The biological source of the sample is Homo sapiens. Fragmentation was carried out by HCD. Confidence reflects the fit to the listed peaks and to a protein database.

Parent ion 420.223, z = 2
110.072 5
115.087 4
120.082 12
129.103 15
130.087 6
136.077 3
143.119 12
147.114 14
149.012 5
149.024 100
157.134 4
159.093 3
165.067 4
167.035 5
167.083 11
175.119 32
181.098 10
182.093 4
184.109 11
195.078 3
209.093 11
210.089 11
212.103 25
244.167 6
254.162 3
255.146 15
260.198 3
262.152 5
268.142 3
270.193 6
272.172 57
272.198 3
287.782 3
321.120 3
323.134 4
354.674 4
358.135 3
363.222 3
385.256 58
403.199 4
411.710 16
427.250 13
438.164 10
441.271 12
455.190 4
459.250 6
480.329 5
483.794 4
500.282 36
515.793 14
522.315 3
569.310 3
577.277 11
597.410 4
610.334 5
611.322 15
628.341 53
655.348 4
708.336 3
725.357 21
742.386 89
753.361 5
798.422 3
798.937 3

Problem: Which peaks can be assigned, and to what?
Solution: 175.119 is y1 | 184.109 is a2 | 195.078 is b2-17 | 212.103 is b2 | 254.162 is y2-18 | 255.146 is y2-17 | 272.172 is y2 | 323.134 is b3-17 | 358.135 is int. NQD | 385.256 is y3 | 411.710 is prec-17^2 | 438.164 is b4-17 | 455.190 is b4 | 500.282 is y4 | 610.334 is y5-18 | 628.341 is y5 | 725.357 is y6-17 | 742.386 is y6

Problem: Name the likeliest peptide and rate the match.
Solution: PNQDLPR
How sure: 99%

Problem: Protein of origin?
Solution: CUE domain-containing protein 2 (CUEDC2, Q9H467), residues 196 to 202.